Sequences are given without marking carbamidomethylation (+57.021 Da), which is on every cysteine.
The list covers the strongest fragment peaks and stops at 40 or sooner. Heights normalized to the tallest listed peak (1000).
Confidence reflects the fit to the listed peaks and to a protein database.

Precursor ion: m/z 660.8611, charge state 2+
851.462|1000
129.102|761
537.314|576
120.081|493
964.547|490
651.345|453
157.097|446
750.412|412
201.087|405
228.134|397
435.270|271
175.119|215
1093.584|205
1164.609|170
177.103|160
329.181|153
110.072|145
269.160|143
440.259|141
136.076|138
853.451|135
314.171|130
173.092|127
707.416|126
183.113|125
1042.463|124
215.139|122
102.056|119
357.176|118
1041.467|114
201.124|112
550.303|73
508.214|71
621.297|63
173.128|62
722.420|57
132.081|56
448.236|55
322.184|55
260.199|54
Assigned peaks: 175.119 y1 +R; 322.184 y2 +F; 435.270 y3 +L; 550.303 y4 +D; 651.345 y5 +T; 750.412 y6 +V; 851.462 y7 +T; 964.547 y8 +L; 1093.584 y9 +E; 1164.609 y10 +A; 157.097 b2 +GV; 228.134 b3 +A; 357.176 b4 +E; 129.102 a2; 329.181 a4; 173.092 AE-CO internal; 173.128 TV-CO internal; 183.113 TV-H2O internal; 201.087 AE internal; 201.124 TV internal; 215.139 LT internal; 314.171 AEL internal; 102.056 Imm-E; 120.081 Imm-F
Candidate: GVAELTVTDLFR
P(correct): 0.99
Elemental formula: C59H97N15O19
Precursor error: -0.7 ppm
Cleavages seen: 10 of 11
Source protein: Lysophosphatidylcholine acyltransferase 1 (LPCAT1, Q8NF37)
Protein's organism: Homo sapiens
Order not fixed by the main ion series: G1-V2

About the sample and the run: The sample was sourced from Homo sapiens. Experimental condition: run type: fraction series; strain: Hep3B; material: cells; health: hepatocellular carcinoma; method: Q Exactive, data-dependent LC-MS/MS; fraction: fraction 12. MS2 fragmentation method: HCD.